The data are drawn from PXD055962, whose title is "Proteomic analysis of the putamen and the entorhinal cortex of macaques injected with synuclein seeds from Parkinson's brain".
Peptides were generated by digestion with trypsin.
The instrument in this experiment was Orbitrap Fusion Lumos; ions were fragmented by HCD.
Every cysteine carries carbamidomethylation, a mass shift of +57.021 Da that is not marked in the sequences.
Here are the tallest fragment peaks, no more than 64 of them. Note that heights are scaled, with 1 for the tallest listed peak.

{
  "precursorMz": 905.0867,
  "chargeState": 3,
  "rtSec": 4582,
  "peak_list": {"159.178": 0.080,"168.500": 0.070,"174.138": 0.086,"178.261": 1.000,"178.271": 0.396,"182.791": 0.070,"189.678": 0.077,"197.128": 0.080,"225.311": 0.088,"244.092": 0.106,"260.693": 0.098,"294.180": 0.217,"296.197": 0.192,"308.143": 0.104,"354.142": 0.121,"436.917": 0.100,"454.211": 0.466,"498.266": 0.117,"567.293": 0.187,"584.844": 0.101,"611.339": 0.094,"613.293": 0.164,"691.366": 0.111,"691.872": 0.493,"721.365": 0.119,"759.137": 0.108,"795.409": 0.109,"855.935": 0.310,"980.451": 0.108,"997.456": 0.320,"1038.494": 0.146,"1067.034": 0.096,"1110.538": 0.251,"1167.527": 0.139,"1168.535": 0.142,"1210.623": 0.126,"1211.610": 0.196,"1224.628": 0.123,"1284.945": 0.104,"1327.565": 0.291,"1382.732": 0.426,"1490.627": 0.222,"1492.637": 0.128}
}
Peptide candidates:
- IAGQQDPGTELLYCENEDLICFK (0.99)
Modifications: only the fixed ones
Chemical formula: C117H181N29O41S2
Theoretical neutral mass: 2712.2411 Da
Precursor mass error: -1.0 ppm
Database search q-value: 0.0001
Source protein: Adenosine 5'-monophosphoramidase HINT3 (HINT3, A0A096NY25)
Residues: 53-75
Neutral mass: 2712.238 Da
Residues whose order the peaks leave open: I1-Q5, P7-E10, N16-E17, D18-L19, F22-K23
Assignments:
294.180,y2
454.211,y3
567.293,y4
795.409,y6
1038.494,y8
1167.527,y9
1327.565,y10
1490.627,y11
498.266,b5
613.293,b6
997.456,b10
1110.538,b11
611.339,int. PGTELL
1168.535,y9 M+1